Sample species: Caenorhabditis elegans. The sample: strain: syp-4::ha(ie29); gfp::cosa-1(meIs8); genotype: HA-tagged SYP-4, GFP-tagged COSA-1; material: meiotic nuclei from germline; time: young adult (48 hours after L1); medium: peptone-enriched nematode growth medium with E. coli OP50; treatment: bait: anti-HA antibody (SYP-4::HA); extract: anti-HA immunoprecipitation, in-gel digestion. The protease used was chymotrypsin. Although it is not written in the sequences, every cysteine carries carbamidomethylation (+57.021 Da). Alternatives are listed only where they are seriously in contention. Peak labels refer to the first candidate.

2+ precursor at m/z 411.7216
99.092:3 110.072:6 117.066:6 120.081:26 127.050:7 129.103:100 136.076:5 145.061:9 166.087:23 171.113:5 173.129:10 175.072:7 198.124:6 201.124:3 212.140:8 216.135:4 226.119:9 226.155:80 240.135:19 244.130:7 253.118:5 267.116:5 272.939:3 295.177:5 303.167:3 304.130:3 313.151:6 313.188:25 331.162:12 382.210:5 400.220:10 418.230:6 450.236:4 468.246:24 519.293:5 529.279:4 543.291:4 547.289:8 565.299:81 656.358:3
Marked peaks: 166.09 -> y1+, 253.12 -> y2+, 468.25 -> y4+, 565.30 -> y5+, 145.06 -> b2+, 450.24 -> y4-H2O+, 547.29 -> y5-H2O+, 127.05 -> b2-H2O+, 240.14 -> b3-H2O+, 117.07 -> a2+, 295.18 -> internal-PKS-H2O, 303.17 -> internal-KSS, 313.19 -> internal-PKS, 400.22 -> internal-PKSS, 120.08 -> immonium F
Candidates, best first:
* GSIPKSSF (confidence 0.99)
Mods: none | Formula: C37H59N9O12 | Theoretical neutral mass: 821.4283 Da | Error: +0.4 ppm